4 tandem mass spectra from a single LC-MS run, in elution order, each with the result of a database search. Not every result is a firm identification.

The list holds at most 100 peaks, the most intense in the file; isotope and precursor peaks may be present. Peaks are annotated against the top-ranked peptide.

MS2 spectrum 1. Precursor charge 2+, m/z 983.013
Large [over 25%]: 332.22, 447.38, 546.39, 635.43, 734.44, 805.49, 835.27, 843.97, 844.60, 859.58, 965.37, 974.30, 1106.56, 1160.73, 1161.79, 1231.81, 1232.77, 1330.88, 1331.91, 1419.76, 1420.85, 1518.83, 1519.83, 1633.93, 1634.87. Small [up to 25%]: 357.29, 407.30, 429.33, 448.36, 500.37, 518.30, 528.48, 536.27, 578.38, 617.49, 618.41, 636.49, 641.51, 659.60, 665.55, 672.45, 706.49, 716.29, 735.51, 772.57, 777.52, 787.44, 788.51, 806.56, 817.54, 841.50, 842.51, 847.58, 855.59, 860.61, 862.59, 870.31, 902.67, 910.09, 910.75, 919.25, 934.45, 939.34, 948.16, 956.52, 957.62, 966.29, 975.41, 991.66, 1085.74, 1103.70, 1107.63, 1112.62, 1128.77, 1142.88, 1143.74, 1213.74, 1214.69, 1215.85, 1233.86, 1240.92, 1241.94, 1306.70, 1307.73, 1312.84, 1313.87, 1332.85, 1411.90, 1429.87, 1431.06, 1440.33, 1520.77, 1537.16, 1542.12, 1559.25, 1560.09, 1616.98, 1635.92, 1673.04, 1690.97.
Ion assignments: 1231.81 (y12) | 1160.73 (y11) | 974.30 (precursor-H2O++) | 1633.93 (b15) | 1330.88 (y13) | 1518.83 (b14) | 859.58 (y8) | 1519.83 (b14 iso1) | 734.44 (b6) | 1161.79 (y11 iso1) | 1106.56 (b10) | 1419.76 (b13) | 1331.91 (y13 iso1) | 805.49 (b7) | 635.43 (b5) | 1232.77 (y12 iso1) | 1634.87 (b15 iso1) | 1420.85 (b13 iso1) | 447.38 (y4) | 843.97 (y16++) | 546.39 (y5) | 332.22 (y3) | 735.51 (b6 iso1) | 1107.63 (b10 iso1) | 956.52 (y9-H2O) | 1429.87 (y14) | 1312.84 (y13-H2O) | 1213.74 (y12-H2O) | 1103.70 (y10) | 636.49 (b5 iso1) | 528.48 (y5-H2O) | 1306.70 (b12) | 536.27 (b4) | 806.56 (b7 iso1) | 518.30 (b4-H2O) | 860.61 (y8 iso1) | 1307.73 (b12 iso1) | 1313.87 (y13-H2O iso1) | 617.49 (b5-H2O) | 910.09 (b17++) | 659.60 (y6) | 448.36 (y4 iso1) | 706.49 (a6) | 842.51 (y8-NH3) | 841.50 (y8-H2O) | 788.51 (b7-NH3) | 429.33 (y4-H2O) | 716.29 (b6-H2O) | 991.66 (b9) | 777.52 (a7) | 862.59 (b8) | 1085.74 (y10-H2O) | 772.57 (y7) | 787.44 (b7-H2O) | 1690.97 (b16) | 641.51 (y6-H2O) | 407.30 (b3) | 1616.98 (b15-NH3) | 1431.06 (y14 iso1) | 1411.90 (y14-H2O)
Plausible peptides: {"YDKEVVAGEDSLIVN(+0.98)GKK": "firm, 98%"}
Explained intensity: 76%
Bond coverage: 16 of 17
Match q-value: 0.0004
Species: Bacillus subtilis
Residues whose order the peaks leave open: Y1-D2

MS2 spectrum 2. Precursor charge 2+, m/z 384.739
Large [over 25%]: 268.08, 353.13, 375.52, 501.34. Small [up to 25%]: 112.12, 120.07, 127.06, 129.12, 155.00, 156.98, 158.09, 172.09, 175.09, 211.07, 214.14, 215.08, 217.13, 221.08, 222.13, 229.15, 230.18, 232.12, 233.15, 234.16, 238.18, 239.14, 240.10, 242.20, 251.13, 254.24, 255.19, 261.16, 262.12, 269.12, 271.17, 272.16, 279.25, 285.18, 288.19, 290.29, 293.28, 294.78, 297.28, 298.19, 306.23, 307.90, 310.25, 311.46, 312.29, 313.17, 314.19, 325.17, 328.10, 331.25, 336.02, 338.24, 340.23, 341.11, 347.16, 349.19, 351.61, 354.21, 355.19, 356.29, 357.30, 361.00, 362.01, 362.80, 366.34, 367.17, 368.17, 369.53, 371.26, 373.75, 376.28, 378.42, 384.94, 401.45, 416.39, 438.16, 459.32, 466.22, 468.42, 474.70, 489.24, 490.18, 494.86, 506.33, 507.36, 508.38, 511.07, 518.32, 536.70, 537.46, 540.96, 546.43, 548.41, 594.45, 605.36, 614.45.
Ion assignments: 268.08 (b3) | 501.34 (y5) | 375.52 (precursor-H2O++) | 155.00 (b2) | 331.25 (y3) | 438.16 (b5) | 240.10 (a3) | 232.12 (y2) | 614.45 (y6) | 175.09 (y1) | 371.26 (y4-NH3) | 215.08 (y2-NH3) | 127.06 (a2)
Plausible peptides: {"(+26.02)-AGILGVGR": "good, 90%"}
Explained intensity: 46%
Bond coverage: 5 of 7
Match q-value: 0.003
Species: Bacillus subtilis
Residues whose order the peaks leave open: A1-G2, L4-G5

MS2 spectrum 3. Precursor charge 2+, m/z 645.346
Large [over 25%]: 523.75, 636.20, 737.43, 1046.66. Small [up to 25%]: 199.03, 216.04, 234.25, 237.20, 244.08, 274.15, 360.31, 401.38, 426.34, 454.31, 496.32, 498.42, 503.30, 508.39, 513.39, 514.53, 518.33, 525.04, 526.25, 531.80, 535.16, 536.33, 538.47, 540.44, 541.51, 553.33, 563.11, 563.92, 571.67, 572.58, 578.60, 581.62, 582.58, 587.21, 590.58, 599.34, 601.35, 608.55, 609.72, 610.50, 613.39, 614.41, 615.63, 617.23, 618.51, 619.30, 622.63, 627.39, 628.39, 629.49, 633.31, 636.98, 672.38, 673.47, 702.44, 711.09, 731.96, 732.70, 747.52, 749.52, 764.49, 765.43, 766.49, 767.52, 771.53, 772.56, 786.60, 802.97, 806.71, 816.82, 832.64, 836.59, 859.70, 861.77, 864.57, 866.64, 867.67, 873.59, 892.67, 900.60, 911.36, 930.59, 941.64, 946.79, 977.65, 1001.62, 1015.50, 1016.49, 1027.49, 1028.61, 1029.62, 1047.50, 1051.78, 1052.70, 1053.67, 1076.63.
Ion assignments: 523.75 (y9++) | 1046.66 (y9) | 636.20 (precursor-H2O++) | 737.43 (y6) | 749.52 (b7-H2O) | 553.33 (b5) | 767.52 (b7) | 244.08 (b2) | 836.59 (y7) | 360.31 (y3) | 930.59 (b8) | 1028.61 (y9-H2O) | 454.31 (b4) | 1047.50 (y9 iso1) | 1001.62 (b9)
Plausible peptides: {"(+57.02)-GEPLVTLYANR": "fair, 65%", "GE(+57.02)PLVTLYANR": "speculative, 10%", "another sequence or form": "speculative, 25%"}
Localization is not certain.

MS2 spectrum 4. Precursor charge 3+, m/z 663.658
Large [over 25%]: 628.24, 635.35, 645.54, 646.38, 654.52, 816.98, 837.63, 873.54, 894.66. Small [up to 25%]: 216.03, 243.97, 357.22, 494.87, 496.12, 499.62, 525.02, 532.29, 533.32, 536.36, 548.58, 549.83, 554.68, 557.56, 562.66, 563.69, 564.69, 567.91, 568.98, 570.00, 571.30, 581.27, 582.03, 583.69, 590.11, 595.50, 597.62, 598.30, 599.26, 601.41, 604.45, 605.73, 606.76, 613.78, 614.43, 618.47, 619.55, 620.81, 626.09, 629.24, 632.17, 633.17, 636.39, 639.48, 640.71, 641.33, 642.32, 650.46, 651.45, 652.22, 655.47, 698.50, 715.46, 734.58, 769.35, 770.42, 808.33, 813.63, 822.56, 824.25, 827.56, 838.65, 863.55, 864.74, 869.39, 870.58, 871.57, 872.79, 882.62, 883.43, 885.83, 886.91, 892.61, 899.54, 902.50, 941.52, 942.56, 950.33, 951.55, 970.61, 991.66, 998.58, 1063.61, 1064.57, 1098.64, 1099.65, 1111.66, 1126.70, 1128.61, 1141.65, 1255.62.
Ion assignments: 816.98 (y13++) | 873.54 (y14++) | 635.35 (y5) | 628.24 (b10++) | 619.55 (b10-H2O++) | 863.55 (y7) | 563.69 (b9++) | 357.22 (b3) | 734.58 (y6) | 243.97 (b2) | 998.58 (b8) | 883.43 (b7) | 1126.70 (b9) | 991.66 (y8) | 636.39 (y5 iso1) | 1255.62 (b10)
Plausible peptides: {"(+57.02)-GELPKDWDQEVPVYEK": "fair, 65%", "GE(+57.02)LPKDWDQEVPVYEK": "speculative, 5%", "another sequence or form": "speculative, 30%"}
Localization is not certain.

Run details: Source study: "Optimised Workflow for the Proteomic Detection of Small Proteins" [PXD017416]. The biological source of the sample is Bacillus subtilis subsp. subtilis str. 168. The sample: strain: 168 trp+; material: cells; extract: trypsin digest; method: LTQ Orbitrap Elite, CID. The protease here was trypsin. Tandem mass spectra were obtained by CID. The fragment scans are low resolution (about ±0.5 m/z).